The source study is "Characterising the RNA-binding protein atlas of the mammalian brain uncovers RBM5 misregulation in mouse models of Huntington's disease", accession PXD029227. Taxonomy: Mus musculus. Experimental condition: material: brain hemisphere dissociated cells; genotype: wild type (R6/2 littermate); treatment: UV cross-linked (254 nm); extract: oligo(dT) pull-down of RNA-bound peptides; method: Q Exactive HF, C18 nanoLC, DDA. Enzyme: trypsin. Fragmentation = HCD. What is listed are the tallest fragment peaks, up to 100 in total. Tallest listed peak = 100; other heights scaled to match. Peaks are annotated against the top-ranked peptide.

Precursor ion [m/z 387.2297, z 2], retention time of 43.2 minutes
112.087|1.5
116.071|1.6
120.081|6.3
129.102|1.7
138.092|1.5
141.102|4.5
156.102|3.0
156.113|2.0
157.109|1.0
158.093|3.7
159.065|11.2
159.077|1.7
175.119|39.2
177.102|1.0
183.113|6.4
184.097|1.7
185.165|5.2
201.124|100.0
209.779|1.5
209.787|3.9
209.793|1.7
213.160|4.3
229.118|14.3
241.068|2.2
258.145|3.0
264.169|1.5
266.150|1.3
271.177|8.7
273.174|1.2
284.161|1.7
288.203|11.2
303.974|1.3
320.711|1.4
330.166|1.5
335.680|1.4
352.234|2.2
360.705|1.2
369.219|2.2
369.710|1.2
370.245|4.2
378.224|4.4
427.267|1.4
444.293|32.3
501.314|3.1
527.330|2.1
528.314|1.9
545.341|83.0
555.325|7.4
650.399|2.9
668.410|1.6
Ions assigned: {"y1 +R": 175.119, "y2 +L": 288.203, "y4 +GV": 444.293, "y5 +T": 545.341, "y5++": 273.174, "b2 +DL": 229.118, "b3 +T": 330.166, "y1-H2O": 157.109, "y1-NH3": 158.093, "y2-NH3": 271.177, "y3-NH3": 370.245, "y4-NH3": 427.267, "y5-H2O": 527.330, "y5-NH3": 528.314, "y5-H2O++": 264.169, "y6-H2O++": 320.711, "a2": 201.124, "prec-H2O++": 378.224, "internal TG": 159.077, "internal VL-CO": 185.165, "internal VL": 213.160, "internal TGV": 258.145, "Imm-R-NH3": 112.087}
Candidate: DLTGVLR
Reliability: 80%
Precursor neutral mass: 772.445 Da